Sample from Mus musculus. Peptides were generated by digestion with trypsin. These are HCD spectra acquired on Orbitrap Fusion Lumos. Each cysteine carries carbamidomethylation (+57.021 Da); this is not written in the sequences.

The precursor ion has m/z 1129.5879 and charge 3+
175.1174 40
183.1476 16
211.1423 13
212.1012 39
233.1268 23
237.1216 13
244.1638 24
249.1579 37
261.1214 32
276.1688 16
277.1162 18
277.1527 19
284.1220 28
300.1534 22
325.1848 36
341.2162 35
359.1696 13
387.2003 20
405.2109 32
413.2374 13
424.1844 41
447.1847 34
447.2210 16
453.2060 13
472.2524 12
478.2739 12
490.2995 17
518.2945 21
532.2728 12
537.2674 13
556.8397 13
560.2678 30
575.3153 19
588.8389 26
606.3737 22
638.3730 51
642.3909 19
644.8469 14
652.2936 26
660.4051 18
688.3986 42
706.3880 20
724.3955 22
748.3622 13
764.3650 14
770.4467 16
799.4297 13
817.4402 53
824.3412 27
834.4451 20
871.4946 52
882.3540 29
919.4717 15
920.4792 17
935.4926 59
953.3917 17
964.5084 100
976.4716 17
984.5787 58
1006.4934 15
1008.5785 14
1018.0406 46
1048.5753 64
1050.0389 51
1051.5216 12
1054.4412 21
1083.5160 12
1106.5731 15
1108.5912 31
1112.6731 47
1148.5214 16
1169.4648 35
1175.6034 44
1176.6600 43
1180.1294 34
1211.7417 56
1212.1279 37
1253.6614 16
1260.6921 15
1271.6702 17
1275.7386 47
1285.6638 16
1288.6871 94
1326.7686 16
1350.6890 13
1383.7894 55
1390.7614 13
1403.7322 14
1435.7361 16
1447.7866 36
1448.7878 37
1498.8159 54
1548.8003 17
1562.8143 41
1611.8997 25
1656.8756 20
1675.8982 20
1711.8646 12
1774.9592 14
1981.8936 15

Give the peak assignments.
m/z 175.1174: y1
m/z 183.1476: int LP-CO
m/z 211.1423: int LP
m/z 212.1012: int PN
m/z 233.1268: int PY-CO
m/z 249.1579: int YI-CO
m/z 261.1214: int PY
m/z 276.1688: b2
m/z 277.1162: int FE
m/z 277.1527: int YI
m/z 300.1534: int ELG
m/z 325.1848: int PNL
m/z 359.1696: int FPN
m/z 387.2003: b3-H2O
m/z 405.2109: b3
m/z 413.2374: int ELGL
m/z 424.1844: int PYY
m/z 447.2210: int FELG
m/z 472.2524: int FPNL
m/z 490.2995: a4
m/z 518.2945: b4
m/z 537.2674: int LPYY
m/z 556.8397: y10-CH4SO²⁺
m/z 575.3153: b5
m/z 588.8389: y10²⁺
m/z 606.3737: y11-CH4SO²⁺
m/z 638.3730: y11²⁺
m/z 642.3909: y6-CH4SO
m/z 644.8469: b11²⁺
m/z 652.2936: int PYYID
m/z 660.4051: a6
m/z 688.3986: b6
m/z 706.3880: y6
m/z 724.3955: y13²⁺
m/z 748.3622: int PNLPYY
m/z 770.4467: y7-CH4SO
m/z 799.4297: b7-H2O
m/z 817.4402: b7
m/z 834.4451: y7
m/z 871.4946: y8-CH4SO
m/z 935.4926: y8
m/z 964.5084: b8
m/z 984.5787: y9-CH4SO
m/z 1018.0406: y18-CH4SO²⁺
m/z 1048.5753: y9
m/z 1050.0389: y18²⁺
m/z 1106.5731: y19²⁺
m/z 1112.6731: y10-CH4SO
m/z 1175.6034: b10
m/z 1176.6600: y10
m/z 1180.1294: y21-CH4SO²⁺
m/z 1211.7417: y11-CH4SO
m/z 1212.1279: y21²⁺
m/z 1253.6614: y22-CH4SO²⁺
m/z 1260.6921: a11
m/z 1271.6702: b11-NH3
m/z 1275.7386: y11
m/z 1285.6638: y22²⁺
m/z 1288.6871: b11
m/z 1326.7686: y12-CH4SO
m/z 1383.7894: y13-CH4SO
m/z 1390.7614: y12
m/z 1447.7866: y13
m/z 1448.7878: y13 isotope
m/z 1498.8159: y14-CH4SO
m/z 1548.8003: b13
m/z 1562.8143: y14
m/z 1611.8997: y15-CH4SO
m/z 1675.8982: y15
m/z 1711.8646: b14
m/z 1774.9592: y16-CH4SO

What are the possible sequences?
KFELGLEFPNLPYYIDGDVKLTQSM(ox)AIIR, 99%

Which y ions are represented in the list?
y1, y6, y7, y8, y9, y10, y11, y12, y13, y14, y15, y18, y19, y21 and y22.

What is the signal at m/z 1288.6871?
At m/z 1288.6871 the ion is b11, which denotes the first 11 residues (KFELGLEFPNL), charge 1+.